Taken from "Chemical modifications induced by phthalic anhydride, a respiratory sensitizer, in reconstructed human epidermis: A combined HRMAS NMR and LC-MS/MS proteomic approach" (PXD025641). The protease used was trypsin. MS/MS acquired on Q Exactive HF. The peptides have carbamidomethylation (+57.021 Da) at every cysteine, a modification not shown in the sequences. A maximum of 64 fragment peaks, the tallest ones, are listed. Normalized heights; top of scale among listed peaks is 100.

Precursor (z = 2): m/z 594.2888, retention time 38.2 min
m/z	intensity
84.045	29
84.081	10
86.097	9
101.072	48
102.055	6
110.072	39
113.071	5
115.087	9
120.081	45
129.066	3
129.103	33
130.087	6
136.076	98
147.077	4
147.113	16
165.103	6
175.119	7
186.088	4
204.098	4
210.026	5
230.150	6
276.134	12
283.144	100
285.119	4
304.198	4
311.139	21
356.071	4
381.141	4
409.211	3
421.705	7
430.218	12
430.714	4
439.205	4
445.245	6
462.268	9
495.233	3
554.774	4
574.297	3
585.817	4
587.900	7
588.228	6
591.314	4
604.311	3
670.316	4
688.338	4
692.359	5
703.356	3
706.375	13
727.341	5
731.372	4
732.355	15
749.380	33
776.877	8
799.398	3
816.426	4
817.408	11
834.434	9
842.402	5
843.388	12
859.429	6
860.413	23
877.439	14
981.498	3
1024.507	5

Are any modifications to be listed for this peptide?
Yes, it bears citrullination on R9.

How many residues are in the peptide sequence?
10 residues in total.

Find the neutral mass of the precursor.
Subtract 1.00728 from the m/z and multiply the result by 2: 1186.563 Da.

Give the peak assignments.
147.113 y1 +K, 304.198 y2 +R(cit), 462.268 y4 +GT, 591.314 y5 +E, 692.359 y6 +T, 749.380 y7 +G, 877.439 y8 +Q, 1024.507 y9 +F, 311.139 b2 +YF, 129.103 y1-H2O, 130.087 y1-NH3, 445.245 y4-NH3, 731.372 y7-H2O, 732.355 y7-NH3, 859.429 y8-H2O, 860.413 y8-NH3, 430.218 y8-H2O^2, 430.714 y8-NH3^2, 283.144 a2, 186.088 int(QG), 276.134 int(FQ), 84.045 imm. E-H2O, 84.081 imm. K-NH3, 101.072 imm. Q, 102.055 imm. E, 120.081 imm. F, 136.076 imm. Y

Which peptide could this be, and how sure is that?
- YFQGTEGTR(cit)K, probability 0.90

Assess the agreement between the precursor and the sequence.
Error in ppm: +1.0 (calculated m/z 594.2882).